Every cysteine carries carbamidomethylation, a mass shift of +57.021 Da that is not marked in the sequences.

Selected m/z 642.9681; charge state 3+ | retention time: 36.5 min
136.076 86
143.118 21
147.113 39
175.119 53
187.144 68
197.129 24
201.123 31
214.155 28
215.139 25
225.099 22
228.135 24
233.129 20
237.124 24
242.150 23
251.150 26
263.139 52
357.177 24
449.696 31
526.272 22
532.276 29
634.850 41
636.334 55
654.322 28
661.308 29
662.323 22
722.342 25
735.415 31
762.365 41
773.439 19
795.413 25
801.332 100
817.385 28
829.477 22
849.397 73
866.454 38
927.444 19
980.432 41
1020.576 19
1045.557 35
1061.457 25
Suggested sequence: RPASNCDPYMVTSAMVK
Reliability: 90%
Modifications: only the fixed ones
Chemical formula: C80H131N23O26S3
Error: +1.4 ppm
Share of listed intensity explained: 31%
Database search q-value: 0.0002
Order taken from the database: R1-N5, C6-D7, T12-V16
Interpreted peaks: y1 at 147.113; y6 at 636.334; y7 at 735.415; y8 at 866.454; b5 at 526.272; b7 at 801.332; b8++ at 449.696; b9 at 1061.457; immonium Y at 136.076

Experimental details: The proteins underwent trypsin digestion. Method used for fragmentation: HCD.